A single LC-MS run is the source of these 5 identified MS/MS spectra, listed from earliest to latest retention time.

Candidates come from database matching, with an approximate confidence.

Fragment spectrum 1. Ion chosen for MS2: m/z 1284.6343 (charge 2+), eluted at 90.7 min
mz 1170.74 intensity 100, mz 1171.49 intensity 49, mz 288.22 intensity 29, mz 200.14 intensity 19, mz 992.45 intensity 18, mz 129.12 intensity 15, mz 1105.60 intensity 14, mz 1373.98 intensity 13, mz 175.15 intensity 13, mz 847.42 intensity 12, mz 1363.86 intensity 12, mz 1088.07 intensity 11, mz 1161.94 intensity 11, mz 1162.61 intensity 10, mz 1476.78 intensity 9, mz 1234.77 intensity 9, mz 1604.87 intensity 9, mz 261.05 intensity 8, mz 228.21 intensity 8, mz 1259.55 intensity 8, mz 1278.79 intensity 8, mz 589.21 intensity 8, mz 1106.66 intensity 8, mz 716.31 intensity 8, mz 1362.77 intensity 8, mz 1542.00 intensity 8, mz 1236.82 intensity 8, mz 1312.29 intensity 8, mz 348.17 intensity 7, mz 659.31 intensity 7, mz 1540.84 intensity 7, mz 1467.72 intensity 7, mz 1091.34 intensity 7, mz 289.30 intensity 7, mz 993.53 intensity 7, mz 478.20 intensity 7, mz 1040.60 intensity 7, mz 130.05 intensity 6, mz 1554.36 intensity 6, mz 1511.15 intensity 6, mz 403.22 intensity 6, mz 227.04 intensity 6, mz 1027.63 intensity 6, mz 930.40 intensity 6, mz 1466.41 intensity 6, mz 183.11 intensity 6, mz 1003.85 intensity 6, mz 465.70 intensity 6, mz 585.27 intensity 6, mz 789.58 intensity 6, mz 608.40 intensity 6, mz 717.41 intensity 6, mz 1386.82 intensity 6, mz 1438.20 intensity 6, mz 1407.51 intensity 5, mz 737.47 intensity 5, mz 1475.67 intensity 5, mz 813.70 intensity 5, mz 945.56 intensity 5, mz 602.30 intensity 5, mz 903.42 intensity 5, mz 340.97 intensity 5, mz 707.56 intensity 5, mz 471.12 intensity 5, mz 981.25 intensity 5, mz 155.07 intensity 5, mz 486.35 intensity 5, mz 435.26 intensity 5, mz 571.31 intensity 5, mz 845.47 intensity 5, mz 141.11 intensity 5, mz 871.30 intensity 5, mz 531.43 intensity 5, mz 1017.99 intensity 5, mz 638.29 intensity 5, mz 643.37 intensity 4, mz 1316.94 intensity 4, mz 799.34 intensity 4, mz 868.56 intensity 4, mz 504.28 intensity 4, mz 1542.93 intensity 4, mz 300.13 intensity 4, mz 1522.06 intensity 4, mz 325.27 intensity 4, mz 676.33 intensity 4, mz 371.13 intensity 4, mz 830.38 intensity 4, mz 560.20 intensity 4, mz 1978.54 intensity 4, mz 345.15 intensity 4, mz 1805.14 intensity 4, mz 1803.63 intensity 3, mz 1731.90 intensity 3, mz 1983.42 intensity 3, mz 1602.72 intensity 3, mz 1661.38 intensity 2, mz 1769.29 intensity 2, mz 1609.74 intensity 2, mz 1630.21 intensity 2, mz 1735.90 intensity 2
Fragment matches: {"175.15": "y1", "288.22": "y2", "403.22": "y3", "531.43": "y4", "602.30": "y5", "716.31": "y6", "845.47": "y7", "992.45": "y8", "1105.60": "y9", "1234.77": "y10", "1362.77": "y11", "1604.87": "y13", "1040.60": "y18(2+)", "1170.74": "y20(2+)", "228.21": "b2", "325.27": "b3", "676.33": "b6", "585.27": "y5-17", "659.31": "b6-17", "945.56": "b9-18", "200.14": "a2", "993.53": "y8 M+1", "1106.66": "y9 M+1"}
Peptide: NIPYSTSAEELQEIFENAKDIR selected as M+1
Conf.: confident, 98%
Cleavages seen: 16 of 21

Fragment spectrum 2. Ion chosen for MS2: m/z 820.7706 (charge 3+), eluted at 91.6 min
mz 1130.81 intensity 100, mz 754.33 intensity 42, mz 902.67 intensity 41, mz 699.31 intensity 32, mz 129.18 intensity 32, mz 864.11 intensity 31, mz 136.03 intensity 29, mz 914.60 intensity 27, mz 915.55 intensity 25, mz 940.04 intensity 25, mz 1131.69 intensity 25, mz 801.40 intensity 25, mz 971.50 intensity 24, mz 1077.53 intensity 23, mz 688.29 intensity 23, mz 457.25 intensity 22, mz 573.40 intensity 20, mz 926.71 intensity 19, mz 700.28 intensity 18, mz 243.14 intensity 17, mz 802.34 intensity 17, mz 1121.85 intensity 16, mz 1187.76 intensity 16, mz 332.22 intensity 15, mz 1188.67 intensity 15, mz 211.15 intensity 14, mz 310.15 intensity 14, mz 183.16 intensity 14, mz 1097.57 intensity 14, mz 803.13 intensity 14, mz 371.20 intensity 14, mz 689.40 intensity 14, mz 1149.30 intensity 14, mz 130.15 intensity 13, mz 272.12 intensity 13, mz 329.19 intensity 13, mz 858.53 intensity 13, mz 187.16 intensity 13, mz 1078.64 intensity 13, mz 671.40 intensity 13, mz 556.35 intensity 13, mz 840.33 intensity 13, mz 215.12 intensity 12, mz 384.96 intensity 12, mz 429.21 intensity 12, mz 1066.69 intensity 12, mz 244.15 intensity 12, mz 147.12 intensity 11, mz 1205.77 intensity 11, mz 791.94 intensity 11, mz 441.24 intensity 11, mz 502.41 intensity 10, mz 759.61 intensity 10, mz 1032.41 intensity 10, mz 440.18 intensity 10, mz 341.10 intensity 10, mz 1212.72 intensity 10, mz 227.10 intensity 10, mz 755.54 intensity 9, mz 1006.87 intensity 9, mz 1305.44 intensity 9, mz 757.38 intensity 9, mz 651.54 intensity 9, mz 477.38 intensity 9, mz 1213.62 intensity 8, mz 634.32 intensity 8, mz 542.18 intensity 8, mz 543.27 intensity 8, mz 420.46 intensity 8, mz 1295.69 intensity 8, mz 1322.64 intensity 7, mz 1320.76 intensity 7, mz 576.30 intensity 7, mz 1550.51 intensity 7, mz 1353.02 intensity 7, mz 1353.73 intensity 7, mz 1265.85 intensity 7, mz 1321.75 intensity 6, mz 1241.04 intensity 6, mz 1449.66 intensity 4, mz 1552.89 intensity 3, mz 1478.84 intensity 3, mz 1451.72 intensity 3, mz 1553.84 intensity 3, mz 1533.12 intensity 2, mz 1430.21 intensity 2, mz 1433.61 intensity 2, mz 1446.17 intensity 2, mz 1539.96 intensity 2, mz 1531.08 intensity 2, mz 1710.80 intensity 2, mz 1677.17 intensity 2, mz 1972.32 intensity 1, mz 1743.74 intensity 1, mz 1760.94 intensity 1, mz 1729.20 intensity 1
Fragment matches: {"147.12": "y1", "502.41": "y4", "573.40": "y5", "688.29": "y6", "801.40": "y7", "914.60": "y8", "1077.53": "y9", "1205.77": "y10", "1320.76": "y11", "1449.66": "y12", "1760.94": "y15", "371.20": "b3", "699.31": "b6", "129.18": "y1-18", "556.35": "y5-17", "215.12": "a2", "457.25": "a4", "671.40": "y6-17 or a6", "136.03": "immonium Y", "700.28": "b6 M+1", "1078.64": "y9 M+1", "1321.75": "y11 M+1"}
Peptide: LEKNDVPITEDQYLLDALELK selected as M+1
Conf.: confident, 99%
Cleavages seen: 12 of 20; Protein's organism: Xenopus laevis

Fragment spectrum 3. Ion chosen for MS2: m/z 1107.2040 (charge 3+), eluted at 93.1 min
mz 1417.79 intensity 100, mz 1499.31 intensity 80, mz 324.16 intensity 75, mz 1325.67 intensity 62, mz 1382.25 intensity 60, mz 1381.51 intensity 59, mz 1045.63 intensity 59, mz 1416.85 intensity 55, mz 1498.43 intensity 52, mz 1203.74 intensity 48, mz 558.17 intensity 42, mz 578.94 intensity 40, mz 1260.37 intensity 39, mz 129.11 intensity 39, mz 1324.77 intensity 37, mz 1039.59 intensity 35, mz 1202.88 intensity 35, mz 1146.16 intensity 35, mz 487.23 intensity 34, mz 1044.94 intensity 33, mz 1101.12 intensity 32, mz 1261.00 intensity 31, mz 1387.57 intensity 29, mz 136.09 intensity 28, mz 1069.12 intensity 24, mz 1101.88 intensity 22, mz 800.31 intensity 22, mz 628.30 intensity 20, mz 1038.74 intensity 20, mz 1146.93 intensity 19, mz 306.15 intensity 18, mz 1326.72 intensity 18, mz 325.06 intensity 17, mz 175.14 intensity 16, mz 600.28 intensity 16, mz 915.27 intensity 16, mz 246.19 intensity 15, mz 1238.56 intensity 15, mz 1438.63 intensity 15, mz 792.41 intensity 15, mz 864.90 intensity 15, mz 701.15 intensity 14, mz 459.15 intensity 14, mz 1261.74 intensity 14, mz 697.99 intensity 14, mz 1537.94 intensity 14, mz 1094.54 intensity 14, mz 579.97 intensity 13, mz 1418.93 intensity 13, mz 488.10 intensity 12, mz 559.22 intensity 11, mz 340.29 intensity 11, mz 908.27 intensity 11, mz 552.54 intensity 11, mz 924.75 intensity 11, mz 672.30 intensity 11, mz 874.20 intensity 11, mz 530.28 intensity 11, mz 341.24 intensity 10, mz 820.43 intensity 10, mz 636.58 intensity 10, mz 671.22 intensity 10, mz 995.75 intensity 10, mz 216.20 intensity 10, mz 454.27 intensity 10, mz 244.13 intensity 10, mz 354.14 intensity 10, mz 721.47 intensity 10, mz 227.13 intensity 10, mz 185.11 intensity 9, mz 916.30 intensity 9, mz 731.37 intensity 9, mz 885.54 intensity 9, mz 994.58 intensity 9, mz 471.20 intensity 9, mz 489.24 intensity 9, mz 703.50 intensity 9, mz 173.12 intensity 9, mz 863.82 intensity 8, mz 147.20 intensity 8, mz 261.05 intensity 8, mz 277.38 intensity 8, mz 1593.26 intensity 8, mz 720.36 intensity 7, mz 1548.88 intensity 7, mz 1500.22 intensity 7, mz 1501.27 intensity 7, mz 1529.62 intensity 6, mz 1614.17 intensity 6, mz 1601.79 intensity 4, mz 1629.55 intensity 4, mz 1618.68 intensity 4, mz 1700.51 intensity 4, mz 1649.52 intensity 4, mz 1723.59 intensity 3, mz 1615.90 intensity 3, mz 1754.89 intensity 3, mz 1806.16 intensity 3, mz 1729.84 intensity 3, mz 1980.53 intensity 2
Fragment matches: {"175.14": "y1", "246.19": "y2", "600.28": "y5", "578.94": "y9(2+)", "636.58": "y10(2+)", "721.47": "y12(2+)", "820.43": "y14(2+)", "1038.74": "y18(2+)", "1146.16": "y20(2+)", "1202.88": "y21(2+)", "1260.37": "y22(2+)", "1324.77": "y23(2+)", "1381.51": "y24(2+)", "1416.85": "y25(2+)", "1498.43": "y26(2+)", "1044.94": "y27(3+)", "324.16": "b3", "487.23": "b4", "244.13": "b4(2+)", "558.17": "b5", "671.22": "b6", "800.31": "b7", "915.27": "b8", "1387.57": "b13", "1593.26": "y28-18(2+)", "306.15": "b3-18", "459.15": "a4", "530.28": "a5", "1101.12": "precursor-18(3+)", "136.09": "immonium Y", "488.10": "b4 M+1", "559.22": "b5 M+1", "916.30": "b8 M+1"}
Peptide: DAHYALEDLSQSGYEVVGLDWTIRPQEAR selected as M+1
Conf.: confident, 99%
Cleavages seen: 17 of 28

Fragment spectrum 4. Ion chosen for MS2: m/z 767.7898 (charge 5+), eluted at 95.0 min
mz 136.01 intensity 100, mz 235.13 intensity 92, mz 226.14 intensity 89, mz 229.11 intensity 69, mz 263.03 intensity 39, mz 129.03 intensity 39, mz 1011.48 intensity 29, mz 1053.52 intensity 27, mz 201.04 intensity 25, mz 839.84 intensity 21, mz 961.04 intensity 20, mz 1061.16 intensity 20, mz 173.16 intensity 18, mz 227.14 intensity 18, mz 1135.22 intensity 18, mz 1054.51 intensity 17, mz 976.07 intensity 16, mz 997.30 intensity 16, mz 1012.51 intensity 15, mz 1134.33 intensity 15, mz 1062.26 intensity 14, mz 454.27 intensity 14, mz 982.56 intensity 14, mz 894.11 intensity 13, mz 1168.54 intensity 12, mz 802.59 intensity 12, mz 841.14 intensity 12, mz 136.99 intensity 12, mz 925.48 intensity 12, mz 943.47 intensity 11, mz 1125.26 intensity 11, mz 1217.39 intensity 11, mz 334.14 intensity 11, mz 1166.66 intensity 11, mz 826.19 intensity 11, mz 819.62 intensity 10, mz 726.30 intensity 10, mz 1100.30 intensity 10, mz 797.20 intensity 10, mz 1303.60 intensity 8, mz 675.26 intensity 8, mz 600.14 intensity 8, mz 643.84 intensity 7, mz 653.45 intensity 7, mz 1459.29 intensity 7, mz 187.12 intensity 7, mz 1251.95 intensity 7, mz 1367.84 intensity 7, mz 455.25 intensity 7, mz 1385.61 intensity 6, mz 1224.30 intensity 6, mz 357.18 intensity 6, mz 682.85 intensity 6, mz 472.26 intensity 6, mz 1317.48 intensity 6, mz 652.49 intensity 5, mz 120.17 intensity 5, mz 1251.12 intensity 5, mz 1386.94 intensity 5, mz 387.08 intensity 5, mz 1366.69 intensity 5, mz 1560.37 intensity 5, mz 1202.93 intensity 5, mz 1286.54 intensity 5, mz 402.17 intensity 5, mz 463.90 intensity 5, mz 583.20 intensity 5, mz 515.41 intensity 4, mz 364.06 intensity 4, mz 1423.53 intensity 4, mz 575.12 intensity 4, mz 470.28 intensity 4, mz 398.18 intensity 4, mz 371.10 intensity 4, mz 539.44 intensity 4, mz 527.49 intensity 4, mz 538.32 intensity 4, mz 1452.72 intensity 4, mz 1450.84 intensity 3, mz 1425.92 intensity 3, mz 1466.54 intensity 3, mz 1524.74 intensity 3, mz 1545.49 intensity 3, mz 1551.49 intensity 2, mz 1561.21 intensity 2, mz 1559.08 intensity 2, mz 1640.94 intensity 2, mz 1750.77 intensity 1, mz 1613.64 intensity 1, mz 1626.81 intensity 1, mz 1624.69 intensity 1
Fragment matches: {"229.11": "y2", "357.18": "y3", "454.27": "y4", "583.20": "y5", "925.48": "y9", "982.56": "y10", "1053.52": "y11", "527.49": "y11(2+)", "1166.66": "y12", "1303.60": "y13", "652.49": "y13(2+)", "1450.84": "y14", "263.03": "b2", "334.14": "b3", "235.13": "a2", "120.17": "immonium F", "136.01": "immonium Y", "1054.51": "y11 M+1"}
Peptide: VYAEADTQENADRLAHEVSLAVFHIAGGVGEEPKPL selected as M+2
Conf.: fairly confident, 90%
Cleavages seen: 12 of 35

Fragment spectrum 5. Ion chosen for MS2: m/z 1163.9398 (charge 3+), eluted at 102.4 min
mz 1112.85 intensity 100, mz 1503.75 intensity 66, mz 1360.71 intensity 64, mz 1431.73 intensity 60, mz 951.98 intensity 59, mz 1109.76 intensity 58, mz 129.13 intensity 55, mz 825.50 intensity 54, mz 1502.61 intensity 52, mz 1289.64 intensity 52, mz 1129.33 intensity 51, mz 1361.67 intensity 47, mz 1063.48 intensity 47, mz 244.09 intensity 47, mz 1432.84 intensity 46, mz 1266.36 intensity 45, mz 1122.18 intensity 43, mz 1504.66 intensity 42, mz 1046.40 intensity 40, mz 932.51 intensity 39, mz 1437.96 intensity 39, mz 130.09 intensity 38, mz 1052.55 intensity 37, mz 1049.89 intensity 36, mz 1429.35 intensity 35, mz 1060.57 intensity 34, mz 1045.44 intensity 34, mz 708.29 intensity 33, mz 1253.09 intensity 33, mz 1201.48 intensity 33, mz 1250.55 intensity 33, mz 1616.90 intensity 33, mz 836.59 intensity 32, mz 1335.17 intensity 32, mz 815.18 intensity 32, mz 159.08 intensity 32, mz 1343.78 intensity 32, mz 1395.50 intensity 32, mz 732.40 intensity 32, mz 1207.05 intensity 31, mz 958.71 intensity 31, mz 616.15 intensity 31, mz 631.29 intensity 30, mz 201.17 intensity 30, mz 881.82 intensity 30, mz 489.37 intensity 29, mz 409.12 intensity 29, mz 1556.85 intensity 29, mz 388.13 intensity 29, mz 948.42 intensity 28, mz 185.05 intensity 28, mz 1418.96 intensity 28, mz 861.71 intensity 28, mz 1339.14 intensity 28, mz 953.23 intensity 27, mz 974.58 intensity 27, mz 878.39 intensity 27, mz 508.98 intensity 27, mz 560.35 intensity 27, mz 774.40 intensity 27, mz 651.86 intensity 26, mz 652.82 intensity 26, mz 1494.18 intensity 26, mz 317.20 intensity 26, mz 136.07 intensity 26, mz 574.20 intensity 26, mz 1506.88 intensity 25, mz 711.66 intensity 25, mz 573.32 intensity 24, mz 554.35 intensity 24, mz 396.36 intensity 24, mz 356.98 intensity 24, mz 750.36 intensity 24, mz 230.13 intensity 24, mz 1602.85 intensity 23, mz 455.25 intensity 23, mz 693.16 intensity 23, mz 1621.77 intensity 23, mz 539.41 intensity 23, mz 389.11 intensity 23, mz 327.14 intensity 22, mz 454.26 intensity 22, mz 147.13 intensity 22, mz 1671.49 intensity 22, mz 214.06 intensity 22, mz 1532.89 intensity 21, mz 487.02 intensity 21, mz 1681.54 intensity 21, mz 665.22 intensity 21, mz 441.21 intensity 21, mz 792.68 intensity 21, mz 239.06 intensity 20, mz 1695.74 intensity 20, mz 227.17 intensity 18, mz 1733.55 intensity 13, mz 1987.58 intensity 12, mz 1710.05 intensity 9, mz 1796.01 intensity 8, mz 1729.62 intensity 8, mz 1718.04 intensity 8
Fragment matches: {"147.13": "y1", "317.20": "y3", "159.08": "y3(2+)", "388.13": "y4", "489.37": "y5", "560.35": "y6", "631.29": "y7", "1060.57": "y11", "1289.64": "y13", "1360.71": "y14", "1431.73": "y15", "1729.62": "y18", "1129.33": "y24(2+)", "1671.49": "y36(2+)", "693.16": "b7", "1063.48": "b11", "651.86": "b14(2+)", "129.13": "y1-18", "574.20": "b6-18", "774.40": "b8-18", "974.58": "b10-18", "815.18": "b18-18(2+)", "665.22": "a7", "1502.61": "y16 or b16", "1361.67": "y14 M+1", "1432.84": "y15 M+1"}
Peptide: FGSVSNTVSLAPAAISSGLQVAAANDDSNLAATAGLK selected as M+1
Conf.: fairly confident, 90%
Cleavages seen: 16 of 36; Protein's organism: Xenopus laevis

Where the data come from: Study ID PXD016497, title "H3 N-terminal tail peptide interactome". Taxon: Xenopus laevis. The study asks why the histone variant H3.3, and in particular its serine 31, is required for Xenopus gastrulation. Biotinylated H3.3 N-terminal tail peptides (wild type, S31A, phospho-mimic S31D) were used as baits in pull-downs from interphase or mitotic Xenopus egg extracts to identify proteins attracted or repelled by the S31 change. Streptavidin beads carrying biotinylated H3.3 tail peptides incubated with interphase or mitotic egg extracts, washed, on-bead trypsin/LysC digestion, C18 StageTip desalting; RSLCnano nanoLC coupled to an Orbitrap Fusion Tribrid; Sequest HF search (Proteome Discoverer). Sample details: material: egg extract; extract: biotinylated H3.3 N-terminal tail peptide pull-down, streptavidin beads. Enzymatic digestion was performed using trypsin. Fragmentation = HCD. Fragment m/z values are accurate only to about 0.5.